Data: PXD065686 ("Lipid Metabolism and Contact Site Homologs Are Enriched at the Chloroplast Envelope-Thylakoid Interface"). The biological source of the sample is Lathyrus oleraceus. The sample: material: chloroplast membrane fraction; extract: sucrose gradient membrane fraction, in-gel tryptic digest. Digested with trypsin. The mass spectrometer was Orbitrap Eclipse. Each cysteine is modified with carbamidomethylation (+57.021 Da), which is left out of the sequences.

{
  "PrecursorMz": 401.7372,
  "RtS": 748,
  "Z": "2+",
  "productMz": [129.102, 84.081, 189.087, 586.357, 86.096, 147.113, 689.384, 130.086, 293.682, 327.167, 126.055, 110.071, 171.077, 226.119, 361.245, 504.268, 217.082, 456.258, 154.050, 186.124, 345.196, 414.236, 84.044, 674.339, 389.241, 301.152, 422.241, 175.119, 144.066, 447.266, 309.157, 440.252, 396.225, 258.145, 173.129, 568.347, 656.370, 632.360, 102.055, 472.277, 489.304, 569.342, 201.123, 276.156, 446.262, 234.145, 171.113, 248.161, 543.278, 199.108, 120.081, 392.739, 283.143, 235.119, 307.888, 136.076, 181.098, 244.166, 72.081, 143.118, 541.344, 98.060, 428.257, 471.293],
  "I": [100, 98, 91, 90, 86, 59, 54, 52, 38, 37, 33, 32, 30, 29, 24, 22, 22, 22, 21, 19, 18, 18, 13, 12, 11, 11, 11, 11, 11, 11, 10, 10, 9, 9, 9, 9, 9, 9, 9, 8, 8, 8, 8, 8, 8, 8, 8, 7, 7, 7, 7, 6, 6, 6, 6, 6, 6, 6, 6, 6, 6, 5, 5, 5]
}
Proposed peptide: LGKDIEK
Match confidence: very high, 99%
Mods: none
Molecular formula: C35H63N9O12
Monoisotopic mass: 801.4596 Da
Bond coverage: 6 of 6
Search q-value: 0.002
Taxon: Pisum sativum
Peak labels: imm E-H2O 84.044 | imm K-NH3 84.081 | imm L/I 86.096 | imm E 102.055 | y1-H2O+ 129.102 | y1-NH3+ 130.086 | a2+ 143.118 | y1+ 147.113 | b2+ 171.113 | b4-NH3++ 199.108 | y2-H2O+ 258.145 | y2+ 276.156 | GKD internal 301.152 | y6++ 345.196 | y3+ 389.241 | b4-H2O+ 396.225 | b4+ 414.236 | y4+ 504.268 | y5+ 632.360 | b6+ 656.370 | y6+ 689.384